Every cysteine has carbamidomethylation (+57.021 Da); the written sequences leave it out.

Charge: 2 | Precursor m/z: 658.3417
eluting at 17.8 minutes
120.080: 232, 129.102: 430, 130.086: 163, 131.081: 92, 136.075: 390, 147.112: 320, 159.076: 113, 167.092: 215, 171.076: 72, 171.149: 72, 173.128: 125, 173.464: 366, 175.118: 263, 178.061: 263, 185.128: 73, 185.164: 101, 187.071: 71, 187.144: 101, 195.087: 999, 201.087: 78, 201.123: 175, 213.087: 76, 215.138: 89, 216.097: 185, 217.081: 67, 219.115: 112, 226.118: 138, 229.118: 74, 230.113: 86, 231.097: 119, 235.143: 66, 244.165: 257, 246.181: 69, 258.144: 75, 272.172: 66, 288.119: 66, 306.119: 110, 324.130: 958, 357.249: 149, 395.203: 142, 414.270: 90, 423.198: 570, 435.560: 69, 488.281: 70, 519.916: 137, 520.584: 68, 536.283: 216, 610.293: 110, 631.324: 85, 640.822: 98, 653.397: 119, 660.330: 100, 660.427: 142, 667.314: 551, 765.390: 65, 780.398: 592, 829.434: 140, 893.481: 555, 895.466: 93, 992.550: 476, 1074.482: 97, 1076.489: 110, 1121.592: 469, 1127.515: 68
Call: GHEVIIGGGTYGR 99%
Chemical formula: C57H90N18O18 | Calculated monoisotopic mass: 1314.6680 Da | Error: +0.6 ppm | Explained intensity: 57% | Measured neutral mass: 1314.669 Da | Residues the ladder does not order: G1-H2, G8-T10, Y11-G12
Peak annotations:
131.08	internal-GT-CO
136.08	immonium Y
159.08	internal-GT
167.09	a2
175.12	y1
195.09	b2
201.12	internal-EV-CO
216.10	internal-GGT
229.12	internal-EV
306.12	b3-H2O
324.13	b3
395.20	y3
423.20	b4
536.28	b5
610.29	y6
667.31	y7
780.40	y8
893.48	y9
992.55	y10
1121.59	y11

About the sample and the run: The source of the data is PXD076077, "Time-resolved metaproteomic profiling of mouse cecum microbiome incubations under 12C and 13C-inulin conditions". The digestion used trypsin. Instrument = Orbitrap Fusion; fragmentation = HCD.